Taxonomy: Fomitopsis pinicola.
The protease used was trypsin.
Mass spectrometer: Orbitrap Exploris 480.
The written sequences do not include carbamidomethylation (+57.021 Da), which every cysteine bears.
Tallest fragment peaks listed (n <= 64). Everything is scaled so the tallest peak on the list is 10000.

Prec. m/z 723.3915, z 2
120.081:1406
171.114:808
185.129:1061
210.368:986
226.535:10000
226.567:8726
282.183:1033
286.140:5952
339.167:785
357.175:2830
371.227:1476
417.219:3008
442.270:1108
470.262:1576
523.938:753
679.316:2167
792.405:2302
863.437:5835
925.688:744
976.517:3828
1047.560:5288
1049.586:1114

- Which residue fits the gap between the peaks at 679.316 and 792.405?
  Peak-to-peak difference 113.089; matches leucine or isoleucine (L/I), residue mass 113.084.

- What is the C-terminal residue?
  R (arginine).

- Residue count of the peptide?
  14 amino acid residues.

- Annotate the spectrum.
  y4 417.219
y6 +FD 679.316
y7 +L 792.405
y8 +A 863.437
y9 +I 976.517
y10 +A 1047.560
b2 +LG 171.114
b3 +D 286.140
b5 +IA 470.262
a5 442.270
internal IA 185.129
internal GDIA 357.175
imm. F 120.081

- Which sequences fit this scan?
  LGDIAIALFDQGGR
Confidence: 99%

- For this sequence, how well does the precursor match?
  With a calculated m/z of 723.3910, the error comes to +0.7 ppm.

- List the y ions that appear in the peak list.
  y4, y6, y7, y8, y9 and y10.

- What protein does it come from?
  FAD-binding PCMH-type domain-containing protein (FOMPIDRAFT_90150, S8FJ82, Fomitopsis schrenkii), residues 136 to 149; number of other genes with the same peptide: 1.